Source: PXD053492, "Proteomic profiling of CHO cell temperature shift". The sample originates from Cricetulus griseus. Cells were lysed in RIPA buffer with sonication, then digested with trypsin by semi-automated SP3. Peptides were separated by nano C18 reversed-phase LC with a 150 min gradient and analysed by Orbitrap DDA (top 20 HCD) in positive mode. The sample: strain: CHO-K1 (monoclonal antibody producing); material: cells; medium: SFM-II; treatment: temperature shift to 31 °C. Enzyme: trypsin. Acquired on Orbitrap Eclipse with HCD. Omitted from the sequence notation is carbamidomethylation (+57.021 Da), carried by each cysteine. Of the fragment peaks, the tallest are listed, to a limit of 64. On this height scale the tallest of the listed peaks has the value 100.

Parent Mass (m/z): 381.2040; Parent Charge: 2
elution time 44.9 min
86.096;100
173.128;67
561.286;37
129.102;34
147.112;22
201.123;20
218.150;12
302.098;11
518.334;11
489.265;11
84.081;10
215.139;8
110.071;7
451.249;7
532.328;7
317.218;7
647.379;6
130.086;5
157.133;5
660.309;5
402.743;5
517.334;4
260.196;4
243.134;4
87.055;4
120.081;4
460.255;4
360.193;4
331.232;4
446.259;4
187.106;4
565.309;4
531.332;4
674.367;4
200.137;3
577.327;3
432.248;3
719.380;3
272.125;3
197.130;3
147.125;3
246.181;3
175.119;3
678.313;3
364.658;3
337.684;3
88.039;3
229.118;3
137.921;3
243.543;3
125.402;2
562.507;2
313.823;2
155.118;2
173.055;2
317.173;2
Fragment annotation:
147.112	y1
260.196	y2
331.232	y3
446.259	y4
561.286	y5
674.367	y6
337.684	y6^2
201.123	b2
129.102	y1-H2O
130.086	y1-NH3
173.128	a2
229.118	int LD
302.098	int DDA
84.081	imm. K-NH3
86.096	imm. L/I
88.039	imm. D
Top candidate: SLDDALK - 99%
Modifications: none | Monoisotopic mass: 760.3967 Da | Error: -4.2 ppm